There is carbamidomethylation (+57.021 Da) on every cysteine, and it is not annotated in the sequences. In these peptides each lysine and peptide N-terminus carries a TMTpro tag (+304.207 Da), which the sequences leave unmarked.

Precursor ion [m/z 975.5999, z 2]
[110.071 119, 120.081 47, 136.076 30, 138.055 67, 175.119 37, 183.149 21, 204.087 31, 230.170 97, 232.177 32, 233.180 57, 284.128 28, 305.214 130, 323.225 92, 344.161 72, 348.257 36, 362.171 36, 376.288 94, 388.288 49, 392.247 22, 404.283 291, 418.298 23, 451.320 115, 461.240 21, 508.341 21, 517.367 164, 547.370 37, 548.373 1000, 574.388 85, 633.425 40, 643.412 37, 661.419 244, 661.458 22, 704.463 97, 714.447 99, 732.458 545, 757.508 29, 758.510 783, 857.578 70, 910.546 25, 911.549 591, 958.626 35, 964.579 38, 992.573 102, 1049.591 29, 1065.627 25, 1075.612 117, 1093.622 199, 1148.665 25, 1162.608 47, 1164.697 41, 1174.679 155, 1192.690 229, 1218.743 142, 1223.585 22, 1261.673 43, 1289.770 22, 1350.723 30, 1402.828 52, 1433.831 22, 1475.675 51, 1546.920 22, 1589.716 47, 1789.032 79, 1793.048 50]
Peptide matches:
1. VLGSAPYTVPLPK, 99%
Mods: only the fixed ones; Theoretical neutral mass: 1949.1847 Da; Precursor mass error: +0.3 ppm; From protein: MICOS complex subunit Mic60 (Immt, Q3KR86); Species: Rattus norvegicus; Precursor neutral mass: 1949.185 Da; Residues whose order the peaks leave open: P6-Y7
Labelled peaks:
  136.076 Y immonium
  305.214 tag ion
  344.161 internal PYT-H2O
  362.171 internal PYT
  376.288 a_1
  404.283 b_1
  451.320 y_1
  461.240 internal PYTV
  517.367 b_2
  548.373 y_2
  574.388 b_3
  633.425 a_4
  643.412 b_4-H2O
  661.419 b_4
  661.458 y_3
  704.463 a_5
  714.447 b_5-H2O
  732.458 b_5
  758.510 y_4
  857.578 y_5
  958.626 y_6
  964.579 a_7
  992.573 b_7
  1065.627 a_8
  1075.612 b_8-H2O
  1093.622 b_8
  1164.697 a_9
  1174.679 b_9-H2O
  1192.690 b_9
  1218.743 y_8
  1289.770 y_9
  1402.828 b_11
  1433.831 y_11
  1546.920 y_12

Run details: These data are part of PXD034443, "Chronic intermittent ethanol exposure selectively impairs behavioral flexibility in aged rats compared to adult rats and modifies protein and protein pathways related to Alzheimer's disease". The sample analysed here came from Rattus norvegicus. The sample: material: hippocampus; time: aged (70 weeks old at start); tmt mix: ethanol gavage and water gavage rats; fraction: 20. Proteolysis was carried out with trypsin. Analysis was carried out on Q Exactive HF.